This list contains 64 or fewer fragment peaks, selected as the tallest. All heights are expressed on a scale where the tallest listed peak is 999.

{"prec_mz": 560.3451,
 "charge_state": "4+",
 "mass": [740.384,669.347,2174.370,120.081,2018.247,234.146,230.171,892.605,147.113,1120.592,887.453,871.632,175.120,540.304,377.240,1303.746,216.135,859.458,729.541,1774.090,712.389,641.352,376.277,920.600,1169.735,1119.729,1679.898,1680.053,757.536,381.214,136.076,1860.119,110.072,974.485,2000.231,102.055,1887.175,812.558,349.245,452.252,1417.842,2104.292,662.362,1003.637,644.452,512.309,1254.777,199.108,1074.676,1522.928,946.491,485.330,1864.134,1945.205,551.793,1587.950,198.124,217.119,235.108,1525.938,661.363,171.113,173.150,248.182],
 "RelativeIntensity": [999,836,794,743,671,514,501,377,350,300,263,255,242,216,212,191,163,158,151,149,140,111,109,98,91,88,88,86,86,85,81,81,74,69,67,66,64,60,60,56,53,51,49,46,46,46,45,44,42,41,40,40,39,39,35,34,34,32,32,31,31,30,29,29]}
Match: [TMT6plex]-K[TMT6plex]GLYM[Oxidation]ANDLK[TMT6plex]LLR (very likely)
Elemental formula: C93[13C]12H179N22[15N]3O25S; Calculated monoisotopic mass: 2237.3538 Da; Mass error: -1.1 ppm; Share of listed intensity explained: 23%; Bond coverage: 5 of 12; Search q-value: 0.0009; From protein: Glutathione S-transferase kappa 1 (GSTK1, Q9Y2Q3); Position in protein: 62-74; Measured neutral mass: 2237.351 Da; Order not fixed by the main ion series: K1-G2, M5-D8, L9-L12
Ion assignments: 175.120 is y1 | 871.632 is y5 | 644.452 is b2 | 757.536 is b3 | 920.600 is b4 | 1254.777 is y9-CH4SO | 1417.842 is y10-CH4SO | 1587.950 is y12-CH4SO | 1003.637 is b5-CH4SO | 1074.676 is b6-CH4SO | 1303.746 is b8-CH4SO | 1774.090 is b10-CH4SO | 1887.175 is b11-CH4SO | 729.541 is a3 | 892.605 is a4 | 136.076 is Imm-Y | 230.171 is cleaved tag

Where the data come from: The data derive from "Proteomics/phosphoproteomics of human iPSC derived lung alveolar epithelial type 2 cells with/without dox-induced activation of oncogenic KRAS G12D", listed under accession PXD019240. Sample organism: Homo sapiens. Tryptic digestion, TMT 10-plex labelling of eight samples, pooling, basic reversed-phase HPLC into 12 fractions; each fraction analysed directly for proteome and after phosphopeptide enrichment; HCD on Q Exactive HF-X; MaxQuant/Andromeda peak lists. Sample details: strain: iPSC line with NKX2-1 GFP and SFTPC tdTomato reporters; material: iPSC-derived alveolar epithelial type 2 cells; genotype: doxycycline-inducible KRAS G12D in AAVS1; extract: whole proteome; tmt mix: doxycycline vs vehicle. Cleavage enzyme: trypsin. Run on Q Exactive HF-X. Charge deconvolution was applied to those fragments whose charge was readable.